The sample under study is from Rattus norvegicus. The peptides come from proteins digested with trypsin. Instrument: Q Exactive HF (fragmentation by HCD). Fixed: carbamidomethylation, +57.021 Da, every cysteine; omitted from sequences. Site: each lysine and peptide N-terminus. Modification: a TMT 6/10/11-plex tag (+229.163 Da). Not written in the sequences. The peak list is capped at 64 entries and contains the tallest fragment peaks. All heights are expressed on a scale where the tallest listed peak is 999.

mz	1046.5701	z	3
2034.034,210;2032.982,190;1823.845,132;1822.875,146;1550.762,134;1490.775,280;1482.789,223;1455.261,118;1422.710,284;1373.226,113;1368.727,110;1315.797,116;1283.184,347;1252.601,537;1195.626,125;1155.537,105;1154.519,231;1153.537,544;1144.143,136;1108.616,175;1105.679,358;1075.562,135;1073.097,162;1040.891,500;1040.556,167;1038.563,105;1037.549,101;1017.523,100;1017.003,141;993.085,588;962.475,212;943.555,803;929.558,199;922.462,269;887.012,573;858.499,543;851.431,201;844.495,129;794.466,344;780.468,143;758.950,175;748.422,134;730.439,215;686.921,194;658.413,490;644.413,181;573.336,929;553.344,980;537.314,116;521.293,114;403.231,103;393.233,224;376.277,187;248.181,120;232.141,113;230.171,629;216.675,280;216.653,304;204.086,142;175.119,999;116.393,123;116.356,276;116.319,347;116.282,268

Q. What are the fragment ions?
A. 175.119 [y1], 403.231 [y3], 573.336 [y5], 851.431 [y7], 922.462 [y8], 1153.537 [y10], 1252.601 [y11], 1422.710 [y13], 1550.762 [y14], 1822.875 [y18], 1017.003 [y20++], 1195.626 [y21++], 1373.226 [y24++], 393.233 [b1], 521.293 [b2], 748.422 [b4], 1105.679 [b5], 553.344 [b5++], 658.413 [b7++], 686.921 [b8++], 730.439 [b9++], 758.950 [b10++], 794.466 [b11++], 858.499 [b12++], 887.012 [b13++], 943.555 [b14++], 993.085 [b15++], 1073.097 [b16++], 1108.616 [b17++], 1144.143 [b18++], 1283.184 [b20++], 1040.556 [precursor-H2O+++], 1040.891 [precursor-NH3+++], 230.171 [tag ion]

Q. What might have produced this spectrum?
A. YQNLKPIGSGAQGIVCAAYDAVLDR
Match confidence: 99%

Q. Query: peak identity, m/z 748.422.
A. Peak m/z 748.422 -> b4: the first 4 residues (YQNL), charge 1+.

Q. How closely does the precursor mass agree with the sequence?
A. A theoretical m/z of 1046.5654 puts the error at +4.4 ppm.

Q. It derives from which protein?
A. Mitogen-activated protein kinase 10 (Mapk10, P49187), residues 64 to 88.

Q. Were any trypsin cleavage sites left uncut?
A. No missed sites.